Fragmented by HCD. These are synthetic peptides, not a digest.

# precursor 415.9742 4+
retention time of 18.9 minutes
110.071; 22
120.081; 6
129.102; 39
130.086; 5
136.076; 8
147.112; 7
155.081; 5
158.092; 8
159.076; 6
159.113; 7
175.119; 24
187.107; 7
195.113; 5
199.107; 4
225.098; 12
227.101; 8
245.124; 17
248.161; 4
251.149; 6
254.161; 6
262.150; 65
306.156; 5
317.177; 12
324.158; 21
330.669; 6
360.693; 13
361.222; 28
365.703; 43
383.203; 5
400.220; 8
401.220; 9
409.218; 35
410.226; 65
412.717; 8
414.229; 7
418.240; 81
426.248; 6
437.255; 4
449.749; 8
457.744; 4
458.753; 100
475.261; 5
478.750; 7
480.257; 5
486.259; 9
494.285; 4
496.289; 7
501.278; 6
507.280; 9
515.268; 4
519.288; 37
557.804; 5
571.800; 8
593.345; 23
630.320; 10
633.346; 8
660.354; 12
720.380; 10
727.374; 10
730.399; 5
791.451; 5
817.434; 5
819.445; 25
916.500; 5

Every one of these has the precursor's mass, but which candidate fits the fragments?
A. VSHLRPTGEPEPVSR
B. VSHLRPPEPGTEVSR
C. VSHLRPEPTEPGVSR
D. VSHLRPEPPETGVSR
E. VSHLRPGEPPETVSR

Choose D, VSHLRPEPPETGVSR.

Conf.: 99%
Identified fragments: y1 at 175.119 | y2 at 262.150 | y3 at 361.222 | y4 at 418.240 | y5 at 519.288 | b2 at 187.107 | b4 at 437.255 | b7 at 819.445 | b7²⁺ at 410.226 | b8 at 916.500 | b8²⁺ at 458.753 | b9²⁺ at 507.280 | b10²⁺ at 571.800 | y1-NH3 at 158.092 | y2-NH3 at 245.124 | y5-H2O at 501.278 | y6-H2O at 630.320 | y7-H2O at 727.374 | y8-H2O²⁺ at 412.717 | y12-H2O²⁺ at 660.354 | b3-H2O at 306.156 | b8-H2O²⁺ at 449.749 | a2 at 159.113 | a7 at 791.451 | int. TG at 159.076 | int. PP at 195.113 | int. PE-CO at 199.107 | int. SH at 225.098 | int. PE at 227.101 | int. HL at 251.149 | int. RP at 254.161 | int. RPE at 383.203 | int. RPEP at 480.257 | int. SHLR at 494.285 | int. LRPE at 496.289 | imm H at 110.071